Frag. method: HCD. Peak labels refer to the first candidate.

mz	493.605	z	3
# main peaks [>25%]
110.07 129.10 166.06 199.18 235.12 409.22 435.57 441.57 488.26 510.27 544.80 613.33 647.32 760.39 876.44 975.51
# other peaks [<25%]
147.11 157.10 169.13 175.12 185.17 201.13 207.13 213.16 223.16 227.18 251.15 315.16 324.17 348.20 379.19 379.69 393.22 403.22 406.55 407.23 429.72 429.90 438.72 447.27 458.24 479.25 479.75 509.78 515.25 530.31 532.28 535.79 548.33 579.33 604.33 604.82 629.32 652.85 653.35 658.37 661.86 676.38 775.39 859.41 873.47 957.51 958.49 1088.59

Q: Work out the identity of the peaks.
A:
- y(1), 175.12
- y(3), 409.22
- y(4), 510.27
- y(5) 2+, 324.17
- y(6), 775.39
- y(7), 876.44
- y(7) 2+, 438.72
- y(8), 975.51
- y(8) 2+, 488.26
- y(9), 1088.59
- y(9) 2+, 544.80
- y(10) 2+, 613.33
- y(11) 2+, 661.86
- y(11) 3+, 441.57
- b(2), 157.10
- b(10) 2+, 535.79
- b(12) 2+, 652.85
- y(5)-H2O, 629.32
- y(5)-H2O 2+, 315.16
- y(6)-H2O 2+, 379.19
- y(6)-NH3 2+, 379.69
- y(7)-NH3, 859.41
- y(7)-H2O 2+, 429.72
- y(8)-H2O, 957.51
- y(8)-NH3, 958.49
- y(8)-H2O 2+, 479.25
- y(8)-NH3 2+, 479.75
- y(10)-H2O 2+, 604.33
- y(10)-NH3 2+, 604.82
- a(2), 129.10
- internal IV-CO, 185.17
- internal VT, 201.13
- internal PH-CO, 207.13
- internal IV, 213.16
- internal HI-CO, 223.16
- internal PH, 235.12
- internal HI, 251.15
- internal PHI, 348.20
- internal VPHI, 447.27
- internal PHIVT, 548.33
- internal PHIVTQ, 676.38
- imm H, 110.07

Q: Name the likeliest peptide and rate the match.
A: GVPHIVTQHTSFR 0.99